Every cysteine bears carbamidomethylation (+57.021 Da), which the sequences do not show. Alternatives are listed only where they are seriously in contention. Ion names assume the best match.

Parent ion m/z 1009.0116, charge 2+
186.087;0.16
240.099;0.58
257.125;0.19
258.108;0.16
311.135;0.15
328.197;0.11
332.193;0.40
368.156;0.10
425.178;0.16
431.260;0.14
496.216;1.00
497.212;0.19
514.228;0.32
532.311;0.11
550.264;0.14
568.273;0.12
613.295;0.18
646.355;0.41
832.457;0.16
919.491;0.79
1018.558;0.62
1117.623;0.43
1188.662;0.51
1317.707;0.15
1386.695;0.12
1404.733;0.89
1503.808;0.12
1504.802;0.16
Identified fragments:
AN internal 186.09
b2-H2O 240.10
ANA internal 257.13
b2 258.11
b3-H2O 311.14
y3 332.19
b4-H2O 425.18
y4 431.26
b5-H2O 496.22
b5 514.23
y5 532.31
b6 613.30
y6 646.36
y8 832.46
y9 919.49
y10 1018.56
y11 1117.62
y12 1188.66
y13 1317.71
y14 1404.73
y15 1503.81
y15 13C 1504.80
Sequence: EQANAVSEAVVSSVNTVANK, 99%
Precursor error: -1.8 ppm | Bond coverage: 13 of 19 | Protein: Gamma-synuclein (Sncg, Q9Z0F7) | Position in protein: 61-80 | Taxon: Mus musculus | Neutral mass: 2016.009 Da | Residues the ladder does not order: E1-Q2, A3-A5, S13-V14, A18-K20

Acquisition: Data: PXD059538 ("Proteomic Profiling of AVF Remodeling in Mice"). Source organism: Mus musculus. The study examines early vascular remodeling after arteriovenous fistula (AVF) creation in mice. Inferior vena cava tissue was collected at postoperative day 7 from AVF and sham-operated male mice and profiled by proteomics to find differentially expressed proteins and pathways. Enzyme: trypsin. Instrument | Q Exactive HF.